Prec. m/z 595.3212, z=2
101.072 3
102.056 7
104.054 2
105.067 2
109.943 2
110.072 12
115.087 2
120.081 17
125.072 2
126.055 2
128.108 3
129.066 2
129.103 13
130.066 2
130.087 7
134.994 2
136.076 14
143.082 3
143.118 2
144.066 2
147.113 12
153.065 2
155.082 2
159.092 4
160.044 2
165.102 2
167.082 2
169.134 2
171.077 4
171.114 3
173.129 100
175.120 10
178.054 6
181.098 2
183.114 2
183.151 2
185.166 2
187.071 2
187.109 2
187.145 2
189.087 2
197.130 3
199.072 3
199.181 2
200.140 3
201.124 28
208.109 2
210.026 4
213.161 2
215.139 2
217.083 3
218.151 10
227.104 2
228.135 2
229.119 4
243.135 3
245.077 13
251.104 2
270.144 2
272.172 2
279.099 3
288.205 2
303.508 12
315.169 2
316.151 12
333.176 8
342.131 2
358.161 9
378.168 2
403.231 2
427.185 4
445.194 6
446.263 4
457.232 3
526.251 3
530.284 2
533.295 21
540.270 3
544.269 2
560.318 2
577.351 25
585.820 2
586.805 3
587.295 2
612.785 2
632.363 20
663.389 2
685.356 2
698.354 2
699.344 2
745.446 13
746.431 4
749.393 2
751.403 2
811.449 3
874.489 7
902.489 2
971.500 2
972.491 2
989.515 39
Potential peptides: {"SIDELVSLDAK": "99%"}
PTMs: none; Chemical formula: C51H88N12O20; Monoisotopic mass: 1188.6238 Da; Explained intensity: 62%; Bonds covered: 9 of 10; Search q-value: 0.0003; From protein: Probable manganese-dependent inorganic pyrophosphatase (ppaC, A0ABT6TGX4); Residues: 195-205; Precursor neutral mass: 1188.628 Da
Annotated peaks: imm E 102.06, y1-H2O 129.10, y1-NH3 130.09, y1 147.11, a2 173.13, b2-H2O 183.11, LV-CO internal 185.17, DA internal 187.07, VS internal 187.11, y2-H2O 200.14, b2 201.12, LV internal 213.16, EL-CO internal 215.14, DE-CO internal 217.08, y2 218.15, ID internal 229.12, EL internal 243.14, DE internal 245.08, y3-H2O 315.17, b3 316.15, y3 333.18, IDE internal 358.16, b4-H2O 427.19, b4 445.19, y4 446.26, DELV internal 457.23, y5 533.30, b5-H2O 540.27, p-NH3++ 586.81, y6 632.36, y7 745.45, y8 874.49, y9-H2O 971.50, b9 972.49, y9 989.52

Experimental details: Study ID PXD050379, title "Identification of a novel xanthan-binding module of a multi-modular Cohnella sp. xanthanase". The sample analysed here came from Cohnella sp. Sample details: strain: 56 VKM B-36720; genome: JAZDQE000000000; material: culture supernatant (secretome); extract: in-gel tryptic digest. The enzyme used for digestion was trypsin. Fragmentation by HCD; spectra measured on Q Exactive HF.